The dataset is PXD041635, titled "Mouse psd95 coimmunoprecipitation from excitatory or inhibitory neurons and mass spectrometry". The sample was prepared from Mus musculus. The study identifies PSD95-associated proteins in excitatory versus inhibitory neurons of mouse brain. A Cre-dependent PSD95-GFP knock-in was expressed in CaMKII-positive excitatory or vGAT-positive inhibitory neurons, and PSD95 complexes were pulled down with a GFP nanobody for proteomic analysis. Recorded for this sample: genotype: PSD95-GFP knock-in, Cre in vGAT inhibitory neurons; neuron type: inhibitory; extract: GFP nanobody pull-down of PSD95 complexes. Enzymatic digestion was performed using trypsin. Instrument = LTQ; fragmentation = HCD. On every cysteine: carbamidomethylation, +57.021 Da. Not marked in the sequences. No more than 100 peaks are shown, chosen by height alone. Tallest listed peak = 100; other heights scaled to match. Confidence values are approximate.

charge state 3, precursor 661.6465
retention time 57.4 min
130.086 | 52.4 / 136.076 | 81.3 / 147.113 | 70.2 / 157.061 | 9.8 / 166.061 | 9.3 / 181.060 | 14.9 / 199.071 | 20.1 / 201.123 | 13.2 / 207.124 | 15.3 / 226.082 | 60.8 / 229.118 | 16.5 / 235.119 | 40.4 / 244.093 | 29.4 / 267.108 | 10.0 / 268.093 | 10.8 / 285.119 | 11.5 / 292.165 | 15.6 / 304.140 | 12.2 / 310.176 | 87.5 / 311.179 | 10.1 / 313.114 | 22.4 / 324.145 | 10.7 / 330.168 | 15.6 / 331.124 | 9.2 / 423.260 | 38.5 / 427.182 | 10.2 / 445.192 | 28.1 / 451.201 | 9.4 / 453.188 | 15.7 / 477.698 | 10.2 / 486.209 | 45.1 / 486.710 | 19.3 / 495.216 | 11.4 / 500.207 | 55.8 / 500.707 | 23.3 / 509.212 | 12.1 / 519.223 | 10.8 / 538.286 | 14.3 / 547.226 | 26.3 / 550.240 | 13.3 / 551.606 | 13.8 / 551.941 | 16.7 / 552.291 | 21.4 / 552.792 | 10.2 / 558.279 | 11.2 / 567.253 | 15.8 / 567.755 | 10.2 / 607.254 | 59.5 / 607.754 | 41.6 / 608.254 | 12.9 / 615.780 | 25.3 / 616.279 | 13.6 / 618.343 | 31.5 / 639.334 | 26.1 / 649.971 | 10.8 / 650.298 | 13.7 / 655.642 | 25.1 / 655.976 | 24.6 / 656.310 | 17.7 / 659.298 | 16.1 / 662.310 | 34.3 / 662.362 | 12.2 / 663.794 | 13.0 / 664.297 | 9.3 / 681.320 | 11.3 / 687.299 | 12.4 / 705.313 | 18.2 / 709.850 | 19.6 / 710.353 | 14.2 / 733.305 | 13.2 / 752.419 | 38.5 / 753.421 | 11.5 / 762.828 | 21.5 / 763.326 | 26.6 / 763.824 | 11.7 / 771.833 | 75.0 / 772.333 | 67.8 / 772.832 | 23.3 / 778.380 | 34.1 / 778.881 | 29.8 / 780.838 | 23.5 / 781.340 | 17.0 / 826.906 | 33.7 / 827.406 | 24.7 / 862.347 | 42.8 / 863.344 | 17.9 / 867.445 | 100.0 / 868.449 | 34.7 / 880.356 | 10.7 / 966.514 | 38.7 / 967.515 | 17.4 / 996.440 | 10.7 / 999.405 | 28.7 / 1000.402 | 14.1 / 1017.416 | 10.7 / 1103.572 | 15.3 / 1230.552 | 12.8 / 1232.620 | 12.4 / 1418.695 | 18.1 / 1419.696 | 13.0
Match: ENSPHWEHVDLTDIYK
Reliability: firm, 99%
Formula: C89H127N23O29
Calculated monoisotopic mass: 1981.9170 Da
Precursor error: +0.3 ppm
Bond coverage: 14 of 15
Protein match: Glutamate receptor ionotropic, NMDA 2B (Grin2b, Q01097)
Residues: 1141-1156
Taxon: Mus musculus
Labelled peaks: {"867.445": "y7", "310.176": "y2", "136.076": "Y immonium", "771.833": "b13-H2O++", "147.113": "y1", "772.333": "b13-H2O++ iso1", "226.082": "b2-H2O", "607.254": "b10-H2O++", "500.207": "b8-H2O++", "130.086": "y1-NH3", "862.347": "b7-H2O", "607.754": "b10-H2O++ iso1", "235.119": "PH internal", "966.514": "y8", "423.260": "y3", "752.419": "y6", "868.449": "y7 iso1", "778.380": "y12++", "826.906": "y13++", "778.881": "y12++ iso1", "244.093": "b2", "999.405": "b8-H2O", "445.192": "DLTD internal", "547.226": "b5-H2O", "639.334": "y5", "655.642": "precursor-H2O+++", "827.406": "y13++ iso1", "655.976": "precursor-H2O+++ iso1", "780.838": "b13++", "500.707": "b8-H2O++ iso1", "772.832": "b13-H2O++ iso2", "313.114": "b3-H2O", "552.291": "y9++", "709.850": "y11++", "1418.695": "y11", "863.344": "b7-H2O iso1", "656.310": "precursor-H2O+++ iso2", "967.515": "y8 iso1", "781.340": "b13++ iso1", "551.941": "y13+++ iso1", "229.118": "DL internal", "453.188": "HWE internal", "330.168": "DLT internal", "292.165": "y2-H2O", "1103.572": "y9", "207.124": "PH-CO internal", "538.286": "y4", "710.353": "y11++ iso1", "1000.402": "b8-H2O iso1", "551.606": "y13+++", "550.240": "PHWE internal", "733.305": "b6-H2O", "201.123": "DL-CO internal", "663.794": "b11-H2O++", "1419.696": "y11 iso1", "608.254": "b10-H2O++ iso2", "687.299": "PHWEH internal", "1232.620": "y10", "509.212": "b8++", "753.421": "y6 iso1", "324.145": "HW internal", "880.356": "b7", "1017.416": "b8", "552.792": "y9++ iso1", "311.179": "y2 iso1", "267.108": "EH internal", "664.297": "b11-H2O++ iso1", "331.124": "b3"}